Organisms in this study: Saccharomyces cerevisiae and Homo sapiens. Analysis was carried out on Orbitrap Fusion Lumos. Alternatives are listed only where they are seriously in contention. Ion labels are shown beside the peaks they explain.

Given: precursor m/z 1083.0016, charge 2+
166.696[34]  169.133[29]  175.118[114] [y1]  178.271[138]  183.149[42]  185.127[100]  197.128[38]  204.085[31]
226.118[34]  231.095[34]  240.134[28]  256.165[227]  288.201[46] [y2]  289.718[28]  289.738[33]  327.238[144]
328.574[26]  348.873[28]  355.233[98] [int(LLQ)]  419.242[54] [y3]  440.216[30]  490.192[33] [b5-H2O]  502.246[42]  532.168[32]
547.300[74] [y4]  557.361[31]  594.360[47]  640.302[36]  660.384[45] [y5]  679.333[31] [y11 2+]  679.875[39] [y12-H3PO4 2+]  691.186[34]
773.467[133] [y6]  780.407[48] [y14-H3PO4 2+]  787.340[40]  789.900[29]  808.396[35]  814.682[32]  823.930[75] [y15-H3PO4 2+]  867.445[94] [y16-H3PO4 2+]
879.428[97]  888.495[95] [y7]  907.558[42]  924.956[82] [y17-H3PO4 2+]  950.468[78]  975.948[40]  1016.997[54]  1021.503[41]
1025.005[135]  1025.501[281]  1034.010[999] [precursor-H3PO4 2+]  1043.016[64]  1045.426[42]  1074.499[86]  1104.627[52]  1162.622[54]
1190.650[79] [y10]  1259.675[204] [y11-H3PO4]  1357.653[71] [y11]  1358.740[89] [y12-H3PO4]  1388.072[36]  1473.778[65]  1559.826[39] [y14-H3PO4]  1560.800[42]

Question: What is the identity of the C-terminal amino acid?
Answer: Arginine, R.

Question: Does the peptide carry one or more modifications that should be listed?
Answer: Yes. The peptide carries the following: phosphorylation on S9.

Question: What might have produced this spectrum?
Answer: {"AFDSSSNVS[Phospho]SSKDLLQMLR": "90%"}

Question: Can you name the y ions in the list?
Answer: y1, y2, y3, y4, y5, y6, y7, y10 and y11.

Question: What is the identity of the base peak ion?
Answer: m/z 1034.010 is assigned as precursor-H3PO4 2+, that is, the whole peptide after loss of phosphoric acid.

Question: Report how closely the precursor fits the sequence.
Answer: m/z calculated: 1083.0009. Resulting error: +0.7 ppm.

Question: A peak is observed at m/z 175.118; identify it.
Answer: m/z 175.118 is due to y1, that is, the last residue (R), charge 1+.